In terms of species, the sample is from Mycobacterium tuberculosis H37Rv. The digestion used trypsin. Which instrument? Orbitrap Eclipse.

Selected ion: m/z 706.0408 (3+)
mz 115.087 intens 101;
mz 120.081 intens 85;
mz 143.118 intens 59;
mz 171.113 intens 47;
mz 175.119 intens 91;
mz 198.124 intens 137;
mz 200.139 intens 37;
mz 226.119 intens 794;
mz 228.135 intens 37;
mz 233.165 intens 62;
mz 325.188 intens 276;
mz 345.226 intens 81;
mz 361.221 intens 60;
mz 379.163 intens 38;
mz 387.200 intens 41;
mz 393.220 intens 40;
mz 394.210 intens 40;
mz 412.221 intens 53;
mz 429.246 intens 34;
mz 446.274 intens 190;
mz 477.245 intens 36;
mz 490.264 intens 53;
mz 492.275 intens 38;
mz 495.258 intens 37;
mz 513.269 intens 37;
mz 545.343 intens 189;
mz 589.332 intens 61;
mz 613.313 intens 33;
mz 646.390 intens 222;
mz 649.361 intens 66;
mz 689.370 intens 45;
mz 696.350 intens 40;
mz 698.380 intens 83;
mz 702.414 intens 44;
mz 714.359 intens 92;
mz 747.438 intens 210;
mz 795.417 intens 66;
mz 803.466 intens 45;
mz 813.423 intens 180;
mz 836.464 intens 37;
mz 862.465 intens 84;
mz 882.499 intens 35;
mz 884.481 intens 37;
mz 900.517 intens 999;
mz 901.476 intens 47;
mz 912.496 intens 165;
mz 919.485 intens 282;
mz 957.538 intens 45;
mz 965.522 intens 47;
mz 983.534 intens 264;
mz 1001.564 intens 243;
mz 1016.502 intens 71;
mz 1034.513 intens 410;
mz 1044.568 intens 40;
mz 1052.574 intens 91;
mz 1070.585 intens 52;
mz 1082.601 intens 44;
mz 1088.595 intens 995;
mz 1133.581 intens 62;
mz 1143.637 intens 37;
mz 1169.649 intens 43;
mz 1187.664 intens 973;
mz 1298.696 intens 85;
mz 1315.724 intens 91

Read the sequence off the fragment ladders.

The precursor sits at m/z 706.0408 with charge 3+, so the neutral mass is 2115.101 Da.

y fragments, read from the C-terminus, starting with one water and one proton (19.018):
y1 175.119: +156.101 = R
y3 345.226: +170.107 = perhaps A + V, or G + L/I (order unknown)
y4 446.274: +101.048 = T
y5 545.343: +99.069 = V
y6 646.390: +101.047 = T
y7 747.438: +101.048 = T
y8 862.465: +115.027 = D
y9 919.485: +57.020 = G
y10 1034.513: +115.028 = D
y11 1133.581: +99.068 = V
Remaining mass between the last y ion and MH+: 982.53 = a gap (residues unknown)

From a start of one proton (1.007), the b ions read from the N-terminal end:
b(n) 613.313: +612.306 = a gap (residues unknown)
b(n) 714.359: +101.046 = T
b(n) 813.423: +99.064 = V
b(n) 912.496: +99.073 = V
b(n) 983.534: +71.038 = A
b(n) 1082.601: +99.067 = V

Reading, N- to C-terminus: <gap 612.306>TVVAVDGDTTVT<gap 170.107>R (unresolved stretches are given as masses).

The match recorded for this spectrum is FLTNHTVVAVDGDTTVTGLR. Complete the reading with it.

The gap of 612.306 is FLTNH, calculated 612.302.
The gap of 170.107 is GL, calculated 170.106.
The whole peptide comes to 2115.096 Da, against 2115.101 measured.

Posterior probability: 99%
Annotated peaks: y1 at 175.12, y3 at 345.23, y4 at 446.27, y5 at 545.34, y6 at 646.39, y7 at 747.44, y8 at 862.47, y9 at 919.49, y10 at 1034.51, y11 at 1133.58, b5 at 613.31, b6 at 714.36, b7 at 813.42, b8 at 912.50, b9 at 983.53, b9++ at 492.28, b10 at 1082.60, y4-NH3 at 429.25, y9-H2O at 901.48, y10-H2O at 1016.50, b6-H2O at 696.35, b7-H2O at 795.42, b9-H2O at 965.52, a2 at 233.17, immonium F at 120.08